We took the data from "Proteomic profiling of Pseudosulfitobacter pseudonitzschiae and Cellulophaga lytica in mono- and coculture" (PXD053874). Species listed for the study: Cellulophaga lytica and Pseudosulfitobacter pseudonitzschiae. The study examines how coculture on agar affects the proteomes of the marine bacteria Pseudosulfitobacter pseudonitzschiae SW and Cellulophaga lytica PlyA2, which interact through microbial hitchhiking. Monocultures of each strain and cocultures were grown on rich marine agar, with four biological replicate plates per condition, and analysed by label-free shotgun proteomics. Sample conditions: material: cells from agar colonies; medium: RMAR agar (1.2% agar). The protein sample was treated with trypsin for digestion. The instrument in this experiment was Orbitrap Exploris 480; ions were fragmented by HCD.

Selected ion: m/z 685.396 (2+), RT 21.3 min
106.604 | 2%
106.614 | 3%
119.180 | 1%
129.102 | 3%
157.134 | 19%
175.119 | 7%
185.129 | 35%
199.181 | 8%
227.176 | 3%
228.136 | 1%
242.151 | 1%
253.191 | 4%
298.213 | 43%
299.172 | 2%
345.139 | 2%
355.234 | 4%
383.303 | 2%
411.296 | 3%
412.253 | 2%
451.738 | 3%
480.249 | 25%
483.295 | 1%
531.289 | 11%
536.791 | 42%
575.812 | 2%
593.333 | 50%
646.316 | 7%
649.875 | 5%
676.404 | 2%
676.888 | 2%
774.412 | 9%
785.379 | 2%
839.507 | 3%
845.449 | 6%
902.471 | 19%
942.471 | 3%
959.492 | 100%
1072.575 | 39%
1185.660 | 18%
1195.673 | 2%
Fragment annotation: y1 = 175.119; y4 = 531.289; y5 = 646.316; y6 = 774.412; y7 = 845.449; y8 = 902.471; y8 2+ = 451.738; y9 = 959.492; y9 2+ = 480.249; y10 = 1072.575; y10 2+ = 536.791; y11 = 1185.660; y11 2+ = 593.333; y12 2+ = 649.875; b2 = 185.129; b3 = 298.213; b4 = 411.296; b9 = 839.507; b12 = 1195.673; y9-NH3 = 942.471; a2 = 157.134; a4 = 383.303; int(IL-CO) = 199.181; int(IL) = 227.176; int(NL) = 228.136; int(IGGA) = 299.172
Best match: AILIGGAKDNLER
ID confidence: almost certain
Chemical formula: C59H104N18O19
Monoisotopic mass: 1368.7725 Da
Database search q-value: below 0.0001
Species: Cellulophaga lytica
Residues whose order the peaks leave open: N10-E12